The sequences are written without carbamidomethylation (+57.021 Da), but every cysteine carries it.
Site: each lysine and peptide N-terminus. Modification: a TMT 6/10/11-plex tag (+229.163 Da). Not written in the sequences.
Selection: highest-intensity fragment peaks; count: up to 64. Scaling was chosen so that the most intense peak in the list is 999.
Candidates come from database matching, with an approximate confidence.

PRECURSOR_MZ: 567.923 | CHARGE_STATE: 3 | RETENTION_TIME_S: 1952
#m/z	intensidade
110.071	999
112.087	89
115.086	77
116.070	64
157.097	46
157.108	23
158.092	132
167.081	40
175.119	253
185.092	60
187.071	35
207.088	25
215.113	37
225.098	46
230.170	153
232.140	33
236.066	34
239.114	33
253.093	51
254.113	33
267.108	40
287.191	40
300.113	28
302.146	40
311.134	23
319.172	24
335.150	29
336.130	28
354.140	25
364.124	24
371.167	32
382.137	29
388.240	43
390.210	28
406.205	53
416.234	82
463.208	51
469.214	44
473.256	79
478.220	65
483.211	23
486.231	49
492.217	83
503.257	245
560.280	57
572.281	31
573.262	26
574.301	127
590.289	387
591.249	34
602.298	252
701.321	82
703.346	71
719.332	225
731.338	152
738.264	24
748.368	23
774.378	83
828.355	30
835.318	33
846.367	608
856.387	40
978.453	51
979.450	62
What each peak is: y(1) at 175.119, y(2) at 232.140, y(3) at 319.172, y(4) at 406.205, y(5) at 503.257, y(6) at 590.289, y(7) at 719.332, y(8) at 856.387, b(1) at 287.191, b(2) at 416.234, b(3) at 473.256, b(4) at 602.298, b(5) at 731.338, b(6) at 846.367, b(7) 2+ at 492.217, y(1)-H2O at 157.108, y(1)-NH3 at 158.092, y(2)-NH3 at 215.113, y(3)-NH3 at 302.146, y(5)-NH3 at 486.231, y(6)-H2O at 572.281, y(6)-NH3 at 573.262, y(7)-H2O at 701.321, b(6)-H2O at 828.355, b(7)-H2O 2+ at 483.211, b(9)-H2O 2+ at 591.249, a(2) at 388.240, a(4) at 574.301, a(5) at 703.346, int SP-CO at 157.097, int SP-H2O at 167.081, int SP at 185.092, int EG at 187.071, int DH-CO at 225.098, int HE-CO at 239.114, int DH at 253.093, int HE at 267.108, int HES-H2O at 336.130, int HES at 354.140, int EDH-H2O at 364.124, int EDH at 382.137, imm. H at 110.071, imm. R-NH3 at 112.087, cleaved tag at 230.170
Peptide matches:
1. GEGEEDHESPSSGR: near certain, 99%
Mods: only the fixed ones | Backbone bonds with an ion: 13 of 13 | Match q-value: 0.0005 | Taxon: Homo sapiens

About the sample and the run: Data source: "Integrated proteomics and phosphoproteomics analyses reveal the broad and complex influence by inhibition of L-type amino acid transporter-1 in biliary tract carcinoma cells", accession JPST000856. Organism: Homo sapiens. Four biliary tract cancer cell lines were treated with the LAT1-specific inhibitor JPH203 to examine changes in protein expression and phosphorylation signalling. Treated and control samples of each cell line were labelled with tandem mass tags and analysed as whole proteome and as IMAC-enriched phosphoproteome, each labelled set split into several fractions. Protein digestion was performed with trypsin. MS instrument: Q Exactive.